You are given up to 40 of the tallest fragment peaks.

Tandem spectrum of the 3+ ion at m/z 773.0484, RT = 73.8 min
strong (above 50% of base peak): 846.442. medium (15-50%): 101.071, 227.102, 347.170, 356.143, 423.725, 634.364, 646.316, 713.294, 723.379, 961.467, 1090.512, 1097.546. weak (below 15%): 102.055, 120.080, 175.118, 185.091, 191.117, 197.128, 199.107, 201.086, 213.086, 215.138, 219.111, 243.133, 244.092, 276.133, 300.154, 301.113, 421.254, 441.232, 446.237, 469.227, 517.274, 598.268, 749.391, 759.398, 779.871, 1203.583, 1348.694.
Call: AFQVAEIPEEIEDPDGGVFVR [99%]
Modified residues: none
Calculated mass: 2316.1274 Da
Explained intensity: 86%
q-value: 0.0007
Protein: Protein LONG AFTER FAR-RED 3-like (LOC116297301, A0A6P8I8H4)
Position in protein: 194-214
Neutral mass: 2316.123 Da
Order not fixed by the main ion series: A1-F2, P8-I11, G16-V18, F19-V20
Fragment annotation:
immonium Q	101.07
immonium E	102.06
immonium F	120.08
y1	175.12
DP-CO internal	185.09
a2	191.12
PE-CO internal	199.11
AE internal	201.09
DP internal	213.09
EI-CO internal	215.14
b2	219.11
PE internal	227.10
EI internal	243.13
FQ internal	276.13
VAE internal	300.15
b3	347.17
PEE internal	356.14
y3	421.25
y8²⁺	423.73
b4	446.24
EIPE internal	469.23
b5	517.27
PEEIE internal	598.27
y6	634.36
b6	646.32
PEEIED internal	713.29
y7	749.39
b7	759.40
y14²⁺	779.87
y8	846.44
y9	961.47
y10	1090.51

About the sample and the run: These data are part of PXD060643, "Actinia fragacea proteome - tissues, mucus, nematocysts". The sample material stems from Actinia fragacea. Sample conditions: extract: SDT buffer protein extract, trypsin digest. The proteins had been digested by trypsin. The instrument in this experiment was Q Exactive HF; ions were fragmented by HCD.